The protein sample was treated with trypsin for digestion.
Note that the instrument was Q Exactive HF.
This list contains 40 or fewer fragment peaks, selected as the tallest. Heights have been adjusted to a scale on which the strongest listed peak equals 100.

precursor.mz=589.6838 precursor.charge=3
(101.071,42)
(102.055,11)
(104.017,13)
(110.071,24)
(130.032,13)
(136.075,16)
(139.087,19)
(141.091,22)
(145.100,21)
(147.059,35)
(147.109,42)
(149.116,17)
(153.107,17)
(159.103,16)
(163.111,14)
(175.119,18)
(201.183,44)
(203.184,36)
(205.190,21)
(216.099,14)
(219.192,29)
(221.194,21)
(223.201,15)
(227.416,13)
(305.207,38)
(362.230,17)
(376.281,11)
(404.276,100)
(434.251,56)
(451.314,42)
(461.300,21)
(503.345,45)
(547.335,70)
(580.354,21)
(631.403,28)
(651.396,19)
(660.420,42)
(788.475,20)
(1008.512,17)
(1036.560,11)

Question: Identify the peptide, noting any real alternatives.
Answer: [iTRAQ8plex]-ELLQSQLAEK[iTRAQ8plex]
Assignment confidence: very strong, 99%

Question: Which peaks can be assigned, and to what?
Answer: 101.071 (Imm-Q); 102.055 (Imm-E); 305.207 (intact tag); 434.251 (b1); 451.314 (y1); 547.335 (b2); 580.354 (y2); 651.396 (y3); 660.420 (b3); 788.475 (b4)

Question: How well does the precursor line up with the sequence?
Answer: theoretical_mz=589.6873; error=-5.9 ppm.